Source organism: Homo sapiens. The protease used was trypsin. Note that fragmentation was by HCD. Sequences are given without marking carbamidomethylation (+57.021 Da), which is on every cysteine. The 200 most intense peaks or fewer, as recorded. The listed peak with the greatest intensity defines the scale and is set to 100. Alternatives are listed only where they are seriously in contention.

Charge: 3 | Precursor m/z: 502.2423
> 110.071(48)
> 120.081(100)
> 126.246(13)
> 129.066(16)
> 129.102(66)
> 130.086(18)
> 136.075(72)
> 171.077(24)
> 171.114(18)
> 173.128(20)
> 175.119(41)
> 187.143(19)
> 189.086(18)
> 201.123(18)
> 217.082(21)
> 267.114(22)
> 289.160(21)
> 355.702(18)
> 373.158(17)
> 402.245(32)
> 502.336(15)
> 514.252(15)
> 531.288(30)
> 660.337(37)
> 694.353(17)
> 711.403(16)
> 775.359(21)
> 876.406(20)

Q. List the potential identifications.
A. TDPTTLTDEEINR - secure

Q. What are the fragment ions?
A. 175.119 [y1], 289.160 [y2], 402.245 [y3], 531.288 [y4], 660.337 [y5], 775.359 [y6], 876.406 [y7], 217.082 [b2], 189.086 [a2]

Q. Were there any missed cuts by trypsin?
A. None.

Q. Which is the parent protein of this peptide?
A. C-1-tetrahydrofolate synthase, cytoplasmic (MTHFD1, P11586), residues 505 to 517.

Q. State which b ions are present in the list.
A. b2.

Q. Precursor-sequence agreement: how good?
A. The error is -0.1 ppm, given a calculated m/z of 502.2424.